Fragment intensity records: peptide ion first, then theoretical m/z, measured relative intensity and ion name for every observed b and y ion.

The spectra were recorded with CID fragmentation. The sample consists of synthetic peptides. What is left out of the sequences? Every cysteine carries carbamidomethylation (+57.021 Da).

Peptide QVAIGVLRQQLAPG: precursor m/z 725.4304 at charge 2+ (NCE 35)
244.129|3% (y3)
412.255|1% (b4)
485.272|1% (y5)
547.327|3% (b10++)
568.345|2% (b6)
603.870|14% (b11++)
613.330|1% (y6)
639.388|100% (b12++)
661.401|1% (y13++)
681.429|3% (b7)
687.914|2% (b13++)
769.432|3% (y7)
837.531|3% (b8)
882.516|3% (y8)
965.589|3% (b9)
1038.605|4% (y10)
1093.648|3% (b10)
1151.690|1% (y11)
1206.732|11% (b11)
1222.727|1% (y12)
1277.769|44% (b12)

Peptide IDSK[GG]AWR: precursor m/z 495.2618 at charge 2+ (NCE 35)
175.119|14% (y1)
229.118|20% (b2)
316.150|4% (b3)
337.690|3% (y4++)
361.198|42% (y2)
381.206|100% (y5++)
432.235|48% (y3)
438.720|66% (y6++)
558.288|10% (b4)
629.325|19% (b5)
674.373|12% (y4)
761.405|57% (y5)
815.405|16% (b6)
876.432|24% (y6)

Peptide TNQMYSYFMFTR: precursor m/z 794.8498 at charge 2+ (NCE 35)
276.167|8% (y2)
344.156|20% (b3)
423.235|27% (y3)
432.707|2% (y6++)
475.197|25% (b4)
554.276|40% (y4)
557.755|5% (y8++)
623.275|12% (y9++)
638.260|22% (b5)
687.305|32% (y10++)
701.344|52% (y5)
725.292|18% (b6)
744.326|18% (y11++)
864.407|35% (y6)
888.356|8% (b7)
951.439|100% (y7)
1035.424|12% (b8)
1114.503|98% (y8)
1166.464|12% (b9)
1245.543|43% (y9)
1313.533|10% (b10)
1373.602|18% (y10)
1414.581|8% (b11)

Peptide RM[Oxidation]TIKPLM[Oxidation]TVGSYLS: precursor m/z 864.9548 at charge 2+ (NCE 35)
304.144|4% (b2)
382.197|4% (y3)
405.191|6% (b3)
428.757|3% (b7++)
502.275|6% (b8++)
518.276|62% (b4)
526.251|3% (y5)
552.799|3% (b9++)
602.333|16% (b10++)
606.321|4% (y11++)
625.319|6% (y6)
630.844|5% (b11++)
646.370|69% (b5)
662.863|6% (y12++)
674.360|12% (b12++)
713.387|5% (y13++)
726.367|9% (y7)
743.423|7% (b6)
755.891|36% (b13++)
786.904|2% (y14++)
812.433|100% (b14++)
856.507|19% (b7)
873.402|2% (y8)
986.486|2% (y9)
1003.543|11% (b8)
1083.539|48% (y10)
1104.590|5% (b9)
1203.659|15% (b10)
1211.634|16% (y11)
1260.680|2% (b11)
1324.718|2% (y12)
1425.766|2% (y13)
1572.801|1% (y14)